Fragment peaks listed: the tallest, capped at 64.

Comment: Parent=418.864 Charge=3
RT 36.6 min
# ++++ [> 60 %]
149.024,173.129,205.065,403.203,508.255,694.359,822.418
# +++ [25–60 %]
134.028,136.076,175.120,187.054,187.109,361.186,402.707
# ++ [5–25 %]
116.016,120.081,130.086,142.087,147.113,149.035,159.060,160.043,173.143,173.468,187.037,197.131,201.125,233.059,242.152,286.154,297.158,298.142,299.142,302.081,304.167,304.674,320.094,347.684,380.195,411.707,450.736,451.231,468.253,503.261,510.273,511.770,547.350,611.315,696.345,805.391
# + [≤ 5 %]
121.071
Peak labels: 175.120 = y1 +R, 304.167 = y2 +E, 361.186 = y3 +G, 508.255 = y4 +F, 694.359 = y5 +K(cm), 347.684 = y5 2+, 822.418 = y6 +Q, 411.707 = y6 2+, 468.253 = y7 2+ +I, 511.770 = y8 2+ +S, 233.059 = b2 +C(cm)A, 320.094 = b3 +S, 286.154 = y2-H2O, 805.391 = y6-NH3, 402.707 = y6-H2O 2+, 403.203 = y6-NH3 2+, 503.261 = y8-NH3 2+, 302.081 = b3-H2O, 134.028 = a1, 205.065 = a2, 173.129 = internal SI-CO, 201.125 = internal SI, 242.152 = internal IQ, 120.081 = F immonium
Peptide call: C(cm)ASIQK(cm)FGER
Chance of being right: 50%
Also possible: C(cm)ASLQK(cm)FGER, probability 25%

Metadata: Sample species: Sus scrofa. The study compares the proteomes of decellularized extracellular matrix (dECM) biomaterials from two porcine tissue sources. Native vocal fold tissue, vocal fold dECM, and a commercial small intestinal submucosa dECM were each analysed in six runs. Recorded for this sample: material: vocal fold; treatment: native (not decellularized). Digestion enzyme: trypsin. The instrument in this experiment was Orbitrap Fusion.